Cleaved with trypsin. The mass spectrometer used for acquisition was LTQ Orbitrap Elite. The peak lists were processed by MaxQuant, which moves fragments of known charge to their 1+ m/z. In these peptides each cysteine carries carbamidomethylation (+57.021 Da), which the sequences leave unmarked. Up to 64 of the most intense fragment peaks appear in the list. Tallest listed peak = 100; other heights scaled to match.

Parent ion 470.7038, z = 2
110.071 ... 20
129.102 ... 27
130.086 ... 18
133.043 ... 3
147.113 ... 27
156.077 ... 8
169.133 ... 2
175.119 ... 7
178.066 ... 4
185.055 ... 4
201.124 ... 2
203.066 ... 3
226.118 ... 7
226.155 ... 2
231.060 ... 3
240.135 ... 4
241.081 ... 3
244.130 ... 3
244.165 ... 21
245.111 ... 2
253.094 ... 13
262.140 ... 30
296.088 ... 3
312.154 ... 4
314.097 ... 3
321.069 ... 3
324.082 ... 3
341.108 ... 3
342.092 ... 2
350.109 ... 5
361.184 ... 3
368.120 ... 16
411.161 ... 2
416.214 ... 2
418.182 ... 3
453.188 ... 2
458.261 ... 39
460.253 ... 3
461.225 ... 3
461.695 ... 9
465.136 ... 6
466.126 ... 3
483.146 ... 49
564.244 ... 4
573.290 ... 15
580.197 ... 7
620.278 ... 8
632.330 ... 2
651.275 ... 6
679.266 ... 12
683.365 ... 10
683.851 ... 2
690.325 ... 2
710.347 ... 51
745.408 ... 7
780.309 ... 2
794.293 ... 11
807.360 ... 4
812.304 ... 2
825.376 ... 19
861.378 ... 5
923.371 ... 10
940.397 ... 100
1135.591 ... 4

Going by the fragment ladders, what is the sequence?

Precursor m/z 470.7038 at 2+ works out to 939.393 Da neutral mass.

y ladder as read from the C-terminus, with water plus a proton (19.018) as the base:
y1 147.113: +128.095 = K
y2 262.140: +115.027 = D
y4 458.261: +196.121 = a gap that may be P + V (this step gives no order)
y5 573.290: +115.029 = D
y6 710.347: +137.057 = H
y7 825.376: +115.029 = D
Last y ion to MH+: 115.02 = D

b series, N-terminal residue first, counted from a proton (1.007):
b2 231.060: +230.053 = maybe D + D
b3 368.120: +137.060 = H
b4 483.146: +115.026 = D
b5 580.197: +97.051 = P
b6 679.266: +99.069 = V
b7 794.293: +115.027 = D
Gap between the last b ion and the whole peptide (MH+, less water): 128.10 = K

The peptide assignment is DDHDPVDK, for which the calculated mass is 939.393 Da.

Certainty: 0.99
Ions assigned: y1+ = 147.11, y2+ = 262.14, y4+ = 458.26, y5+ = 573.29, y6+ = 710.35, y7+ = 825.38, b2+ = 231.06, b3+ = 368.12, b4+ = 483.15, b5+ = 580.20, b6+ = 679.27, b7+ = 794.29, y1-H2O+ = 129.10, y1-NH3+ = 130.09, y2-H2O+ = 244.13, y2-NH3+ = 245.11, y7-H2O+ = 807.36, b3-H2O+ = 350.11, b4-H2O+ = 465.14, a2+ = 203.07, a6+ = 651.28, p-H2O++ = 461.70, p+ = 940.40, int. DH = 253.09, int. DPV = 312.15, imm H = 110.07